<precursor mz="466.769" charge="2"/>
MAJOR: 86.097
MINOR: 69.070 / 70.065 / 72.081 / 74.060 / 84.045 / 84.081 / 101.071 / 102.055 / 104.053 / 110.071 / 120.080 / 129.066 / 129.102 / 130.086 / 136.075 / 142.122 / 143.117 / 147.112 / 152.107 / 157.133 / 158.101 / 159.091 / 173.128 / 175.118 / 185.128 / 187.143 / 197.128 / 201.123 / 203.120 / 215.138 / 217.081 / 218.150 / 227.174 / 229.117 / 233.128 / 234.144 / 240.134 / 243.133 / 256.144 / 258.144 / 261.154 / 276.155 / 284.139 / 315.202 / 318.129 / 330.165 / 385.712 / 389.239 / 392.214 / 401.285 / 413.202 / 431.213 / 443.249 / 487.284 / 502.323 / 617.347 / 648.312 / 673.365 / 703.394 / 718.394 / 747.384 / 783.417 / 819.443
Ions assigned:
* 74.06 = immonium T
* 84.05 = immonium E-H2O
* 84.08 = immonium K-NH3
* 86.10 = immonium L/I
* 102.06 = immonium E
* 129.10 = y1-H2O
* 130.09 = y1-NH3
* 147.11 = y1
* 187.14 = a2
* 197.13 = b2-H2O
* 201.12 = internal DL-CO
* 215.14 = b2
* 217.08 = internal TD
* 227.17 = internal LI
* 229.12 = internal DL
* 243.13 = internal IE
* 258.14 = y2-H2O
* 276.16 = y2
* 318.13 = internal TTD
* 330.17 = internal TDL
* 389.24 = y3
* 413.20 = b4-H2O
* 431.21 = b4
* 443.25 = internal TDLI
* 502.32 = y4
* 617.35 = y5
* 718.39 = y6
* 819.44 = y7
Proposed peptide: ITTDLIEK
Match probability: 99%
Mods: none; Monoisotopic mass: 931.5226 Da; Explained intensity: 59%; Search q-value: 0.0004; From protein: V-type proton ATPase subunit C (MEDL_39104, A0A8S3T543); Protein's organism: Mytilus edulis; Observed mass: 931.523 Da; Residues whose order the peaks leave open: none

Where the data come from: organism=Mytilus edulis. Sample details: material: digestive gland mitochondria; extract: phosphoprotein enrichment; treatment: normoxic control. Digestion: trypsin. Spectra from Q Exactive.